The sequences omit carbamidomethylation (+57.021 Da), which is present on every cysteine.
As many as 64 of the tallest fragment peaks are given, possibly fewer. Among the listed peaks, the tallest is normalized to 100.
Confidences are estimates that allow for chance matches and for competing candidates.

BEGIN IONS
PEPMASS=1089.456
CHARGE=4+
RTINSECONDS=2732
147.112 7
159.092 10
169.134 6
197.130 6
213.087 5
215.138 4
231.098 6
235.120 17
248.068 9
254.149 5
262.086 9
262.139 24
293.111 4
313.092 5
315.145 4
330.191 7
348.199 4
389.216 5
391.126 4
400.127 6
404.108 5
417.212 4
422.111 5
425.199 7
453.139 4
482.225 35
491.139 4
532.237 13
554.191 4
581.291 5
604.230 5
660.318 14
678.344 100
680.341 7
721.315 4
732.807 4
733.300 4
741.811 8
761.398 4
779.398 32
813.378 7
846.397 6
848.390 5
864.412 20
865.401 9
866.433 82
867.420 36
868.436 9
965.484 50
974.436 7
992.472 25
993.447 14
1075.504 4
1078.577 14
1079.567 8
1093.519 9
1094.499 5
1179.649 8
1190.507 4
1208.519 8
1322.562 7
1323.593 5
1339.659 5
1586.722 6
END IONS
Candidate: HPINSEWQTDNCETCTCYETEISCCTLVSTPVGYDK
Confidence in the match: near certain
Calculated mass: 4353.7905 Da
Matched intensity: 79%
Cleavages seen: 20 of 35
Protein's organism: Homo sapiens
Observed mass: 4353.795 Da
Annotation: 678.344 y6; 866.433 y8; 965.484 y9; 482.225 y4; 779.398 y7; 992.472 b8; 262.139 y2; 864.412 b7; 235.120 b2; 660.318 b6-H2O; 1078.577 y10; 532.237 int. PVGYD; 159.092 immonium W; 248.068 int. SC; 262.086 int. TC; 1093.519 b9; 1208.519 b10; 741.811 b12²⁺; 147.112 y1; 425.199 y3; 974.436 b8-H2O; 330.191 b3-H2O; 1322.562 b11; 169.134 int. PV-CO; 197.130 int. PV; 1586.722 y14; 846.397 b7-H2O; 231.098 int. ET; 1339.659 y12; 213.087 int. ET-H2O; 254.149 int. PVG; 581.291 y5; 733.300 b12-NH3²⁺; 732.807 b12-H2O²⁺; 348.199 b3; 1190.507 b10-H2O; 391.126 int. CET; 554.191 int. TCYE; 1075.504 b9-H2O; 315.145 int. WQ; 417.212 int. PVGY; 293.111 int. YE; 215.138 int. TL

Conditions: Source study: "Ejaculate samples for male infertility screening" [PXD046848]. Organism: Homo sapiens. Sample details: material: whole ejaculate; clinical group: healthy normozoospermic fertile. The proteins had been digested by trypsin. Data acquired on Q Exactive HF.